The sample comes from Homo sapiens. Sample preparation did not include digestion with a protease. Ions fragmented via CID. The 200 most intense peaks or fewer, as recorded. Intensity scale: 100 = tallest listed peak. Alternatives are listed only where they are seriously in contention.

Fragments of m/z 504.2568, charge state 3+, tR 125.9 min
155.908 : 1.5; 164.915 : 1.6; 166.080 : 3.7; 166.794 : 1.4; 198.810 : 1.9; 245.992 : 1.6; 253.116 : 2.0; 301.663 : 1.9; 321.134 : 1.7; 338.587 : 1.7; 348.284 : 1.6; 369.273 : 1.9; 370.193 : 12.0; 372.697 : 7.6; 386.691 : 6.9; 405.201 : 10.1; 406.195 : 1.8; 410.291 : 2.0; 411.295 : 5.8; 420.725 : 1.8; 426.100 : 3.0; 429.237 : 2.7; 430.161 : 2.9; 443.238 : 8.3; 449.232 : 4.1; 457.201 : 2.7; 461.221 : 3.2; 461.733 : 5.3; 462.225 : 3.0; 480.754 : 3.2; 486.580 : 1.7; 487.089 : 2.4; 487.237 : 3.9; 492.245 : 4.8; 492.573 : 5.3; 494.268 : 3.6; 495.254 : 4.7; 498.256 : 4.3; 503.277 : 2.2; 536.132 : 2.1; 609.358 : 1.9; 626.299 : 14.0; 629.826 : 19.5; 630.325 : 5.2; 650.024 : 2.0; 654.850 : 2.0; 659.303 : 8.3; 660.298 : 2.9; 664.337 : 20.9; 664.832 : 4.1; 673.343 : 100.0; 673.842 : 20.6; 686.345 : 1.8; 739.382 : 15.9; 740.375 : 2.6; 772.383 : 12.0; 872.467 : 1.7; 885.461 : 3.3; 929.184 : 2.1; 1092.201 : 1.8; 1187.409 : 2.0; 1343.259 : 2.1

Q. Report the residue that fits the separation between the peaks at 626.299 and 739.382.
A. For a gap of 113.083, the match is leucine or isoleucine (L/I), with residue mass 113.084.

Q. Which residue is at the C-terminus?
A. F (phenylalanine).

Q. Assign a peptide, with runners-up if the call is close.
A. KQATDDIIKNMSF
Probability: 0.99

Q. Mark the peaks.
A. y2 at 253.116 | y6^2 at 370.193 | b7^2 at 386.691 | b4 at 429.237 | b8^2 at 443.238 | parent-H2O^3 at 498.256 | y5 at 626.299 | b11^2 at 629.826 | b11^2 M+1 at 630.325 | b6 at 659.303 | b12-H2O^2 at 664.337 | b12^2 at 673.343 | b12^2 M+1 at 673.842 | y6 at 739.382 | b7 at 772.383 | b8 at 885.461